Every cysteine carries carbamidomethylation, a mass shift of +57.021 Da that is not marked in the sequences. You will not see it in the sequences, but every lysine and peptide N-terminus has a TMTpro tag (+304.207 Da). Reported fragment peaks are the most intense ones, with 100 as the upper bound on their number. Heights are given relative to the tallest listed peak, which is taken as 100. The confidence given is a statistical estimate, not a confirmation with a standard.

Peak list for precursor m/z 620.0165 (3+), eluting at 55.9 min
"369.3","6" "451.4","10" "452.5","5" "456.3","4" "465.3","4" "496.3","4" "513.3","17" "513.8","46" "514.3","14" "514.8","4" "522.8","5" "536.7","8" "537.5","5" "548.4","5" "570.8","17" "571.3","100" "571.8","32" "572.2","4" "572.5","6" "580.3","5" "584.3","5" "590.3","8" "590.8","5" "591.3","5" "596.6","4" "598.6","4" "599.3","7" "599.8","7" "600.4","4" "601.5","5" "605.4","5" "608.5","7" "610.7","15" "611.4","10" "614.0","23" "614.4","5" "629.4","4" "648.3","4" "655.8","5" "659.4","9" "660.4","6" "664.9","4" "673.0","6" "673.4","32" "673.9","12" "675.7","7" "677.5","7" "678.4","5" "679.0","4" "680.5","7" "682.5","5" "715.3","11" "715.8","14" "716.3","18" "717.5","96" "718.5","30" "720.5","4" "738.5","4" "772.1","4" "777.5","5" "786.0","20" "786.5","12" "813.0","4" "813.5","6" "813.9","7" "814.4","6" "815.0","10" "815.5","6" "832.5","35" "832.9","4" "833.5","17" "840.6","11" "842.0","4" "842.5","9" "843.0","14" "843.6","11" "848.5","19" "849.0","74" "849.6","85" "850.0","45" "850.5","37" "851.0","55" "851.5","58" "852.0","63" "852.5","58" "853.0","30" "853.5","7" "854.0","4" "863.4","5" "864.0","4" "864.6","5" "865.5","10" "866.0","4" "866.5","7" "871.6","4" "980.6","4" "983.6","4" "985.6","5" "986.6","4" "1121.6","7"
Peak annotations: 513.3 [y(4)+] | 513.8 [b(4)++] | 571.3 [b(5)++] | 673.4 [b(7)++] | 717.5 [y(6)+] | 718.5 [y(6)+ isotope] | 786.0 [b(9)++] | 832.5 [y(7)+] | 842.5 [b(10)++] | 1121.6 [y(10)+]
Call: KSSDDGFPQIR - 99%
Mods: only the fixed ones
Elemental formula: C69[13C]14H134N18[15N]4O25
Precursor error: +1.9 ppm
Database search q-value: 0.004
Precursor neutral mass: 1857.028 Da

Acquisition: The specimen is from Macaca mulatta. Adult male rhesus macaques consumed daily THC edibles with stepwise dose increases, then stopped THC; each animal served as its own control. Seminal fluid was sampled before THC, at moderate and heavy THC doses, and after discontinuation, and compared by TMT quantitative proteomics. Experimental condition: run type: fraction series; material: seminal fluid; mixed conditions: pre-THC, moderate THC, heavy THC and post-discontinuation samples plus pooled reference. Cleavage enzyme: trypsin. The instrument in this experiment was Orbitrap Fusion. Expect fragment mass errors of up to 0.5 m/z.